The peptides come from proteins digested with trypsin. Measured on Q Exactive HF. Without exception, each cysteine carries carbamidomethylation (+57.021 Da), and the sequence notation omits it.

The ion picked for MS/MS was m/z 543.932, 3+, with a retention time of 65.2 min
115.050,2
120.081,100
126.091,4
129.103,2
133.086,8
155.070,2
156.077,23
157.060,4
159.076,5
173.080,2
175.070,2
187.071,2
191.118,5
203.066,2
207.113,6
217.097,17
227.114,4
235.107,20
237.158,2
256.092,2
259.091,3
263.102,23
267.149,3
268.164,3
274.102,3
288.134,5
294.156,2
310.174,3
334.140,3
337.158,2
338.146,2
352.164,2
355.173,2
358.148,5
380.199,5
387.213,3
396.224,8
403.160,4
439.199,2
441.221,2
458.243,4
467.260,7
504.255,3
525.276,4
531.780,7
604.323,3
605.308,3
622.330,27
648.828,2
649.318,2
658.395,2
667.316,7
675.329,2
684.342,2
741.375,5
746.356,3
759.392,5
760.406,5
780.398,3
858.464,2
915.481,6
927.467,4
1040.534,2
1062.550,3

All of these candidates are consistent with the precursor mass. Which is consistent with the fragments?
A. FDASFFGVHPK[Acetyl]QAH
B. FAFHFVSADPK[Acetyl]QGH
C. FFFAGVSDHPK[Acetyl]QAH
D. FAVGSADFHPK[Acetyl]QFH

A.

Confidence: firm, 99%
Peak labels: 120.081 = imm(F), 126.091 = imm(K(ac)-NH3), 156.077 = y1, 159.076 = internal AS, 187.071 = internal DA, 227.114 = y2, 235.107 = a2, 256.092 = internal DAS-H2O, 263.102 = b2, 268.164 = internal PK[Acetyl], 274.102 = internal DAS, 294.156 = internal GVH, 334.140 = b3, 338.146 = y3-NH3, 352.164 = internal FFG, 355.173 = y3, 380.199 = y6²⁺, 396.224 = internal PK[Acetyl]Q, 403.160 = b4-H2O, 439.199 = internal SFFG, 441.221 = internal FGVH, 458.243 = y8²⁺, 467.260 = internal PK[Acetyl]QA, 525.276 = y4, 531.780 = y9²⁺, 605.308 = y10²⁺, 622.330 = y5, 648.828 = y11²⁺, 684.342 = y12²⁺, 759.392 = y6, 858.464 = y7, 915.481 = y8, 1062.550 = y9